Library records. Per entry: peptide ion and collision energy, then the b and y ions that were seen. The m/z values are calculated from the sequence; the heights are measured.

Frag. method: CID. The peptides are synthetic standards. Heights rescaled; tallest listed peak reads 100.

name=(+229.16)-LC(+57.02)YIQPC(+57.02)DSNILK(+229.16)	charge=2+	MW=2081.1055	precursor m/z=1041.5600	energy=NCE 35
[343.254, 5] [b1]
[376.276, 11] [y1]
[489.360, 12] [y2]
[503.285, 13] [b2]
[602.444, 4] [y3]
[666.348, 28] [b3]
[716.487, 3] [y4]
[779.432, 39] [b4]
[803.519, 50] [y5]
[907.491, 91] [b5]
[918.546, 6] [y6]
[1004.544, 1] [b6]
[1078.576, 4] [y7]
[1164.574, 2] [b7]
[1175.629, 100] [y8]
[1279.601, 33] [b8]
[1303.688, 11] [y9]
[1366.633, 2] [b9]
[1416.772, 12] [y10]
[1480.676, 5] [b10]
[1579.835, 5] [y11]
[1593.760, 6] [b11]
[1706.844, 9] [b12]
[1739.866, 6] [y12]
//

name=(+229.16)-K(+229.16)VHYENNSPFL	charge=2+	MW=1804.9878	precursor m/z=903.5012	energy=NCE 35
[279.170, 1] [y2]
[376.223, 14] [y3]
[463.255, 4] [y4]
[558.334, 12] [b5++]
[587.428, 17] [b1]
[615.356, 23] [b6++]
[672.377, 33] [b7++]
[686.497, 13] [b2]
[691.341, 2] [y6]
[715.893, 100] [b8++]
[764.420, 18] [b9++]
[820.384, 7] [y7]
[823.555, 43] [b3]
[837.954, 84] [b10++]
[983.447, 3] [y8]
[986.619, 13] [b4]
[1115.661, 18] [b5]
[1120.506, 11] [y9]
[1219.574, 5] [y10]
[1229.704, 7] [b6]
[1343.747, 8] [b7]
[1430.779, 12] [b8]
//

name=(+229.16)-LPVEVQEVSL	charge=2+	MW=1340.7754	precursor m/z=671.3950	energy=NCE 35
[219.134, 14] [y2]
[318.202, 14] [y3]
[343.254, 43] [b1]
[447.245, 14] [y4]
[539.375, 43] [b3]
[575.304, 43] [y5]
[767.486, 100] [b5]
[803.415, 14] [y7]
[895.545, 57] [b6]
[999.536, 43] [y9]
[1024.588, 100] [b7]
[1123.656, 71] [b8]
//

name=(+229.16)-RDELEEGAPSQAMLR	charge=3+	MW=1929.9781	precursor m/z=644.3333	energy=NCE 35
[251.153, 19] [b2++]
[315.674, 19] [b3++]
[372.216, 12] [b4++]
[401.716, 56] [y7++]
[436.737, 25] [b5++]
[490.281, 19] [y4]
[501.298, 56] [b2]
[529.769, 62] [b7++]
[530.266, 25] [y10++]
[565.288, 88] [b8++]
[594.788, 19] [y11++]
[613.814, 56] [b9++]
[618.339, 44] [y5]
[630.341, 56] [b3]
[657.330, 12] [b10++]
[705.371, 19] [y6]
[715.851, 19] [y13++]
[721.360, 12] [b11++]
[743.425, 19] [b4]
[756.878, 19] [b12++]
[773.364, 12] [y14++]
[802.424, 100] [y7]
[822.398, 38] [b13++]
[872.468, 56] [b5]
[873.461, 38] [y8]
[878.940, 38] [b14++]
[930.483, 31] [y9]
[1001.510, 6] [b6]
[1058.532, 12] [b7]
[1059.525, 19] [y10]
[1129.569, 31] [b8]
//

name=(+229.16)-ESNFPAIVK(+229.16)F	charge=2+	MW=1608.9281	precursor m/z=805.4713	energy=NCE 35
[359.213, 14] [b1]
[446.245, 9] [b2]
[523.344, 37] [y2]
[525.831, 2] [y7++]
[560.288, 40] [b3]
[622.413, 33] [y3]
[707.356, 63] [b4]
[722.932, 100] [b9++]
[735.497, 15] [y4]
[875.446, 18] [b6]
[903.586, 94] [y6]
[988.530, 28] [b7]
[1050.655, 18] [y7]
[1087.599, 22] [b8]
[1164.698, 8] [y8]
[1251.730, 16] [y9]
//

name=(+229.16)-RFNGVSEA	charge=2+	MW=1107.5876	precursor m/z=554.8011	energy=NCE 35
[306.130, 4] [y3]
[352.706, 10] [b4++]
[386.271, 5] [b1]
[402.240, 13] [b5++]
[405.198, 2] [y4]
[445.756, 27] [b6++]
[462.219, 2] [y5]
[510.277, 100] [b7++]
[533.340, 19] [b2]
[647.383, 3] [b3]
[704.404, 4] [b4]
[723.331, 2] [y7]
[803.473, 16] [b5]
[890.505, 6] [b6]
//

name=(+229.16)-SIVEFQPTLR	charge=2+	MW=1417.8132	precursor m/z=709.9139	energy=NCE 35
[288.203, 3] [y2]
[317.202, 33] [b1]
[389.251, 1] [y3]
[430.286, 36] [b2]
[486.303, 26] [y4]
[529.355, 35] [b3]
[614.362, 11] [y5]
[658.397, 85] [b4]
[761.430, 74] [y6]
[805.466, 33] [b5]
[890.473, 42] [y7]
[933.524, 100] [b6]
[989.541, 65] [y8]
[1030.577, 1] [b7]
[1102.625, 34] [y9]
[1131.625, 10] [b8]
[1244.709, 12] [b9]
//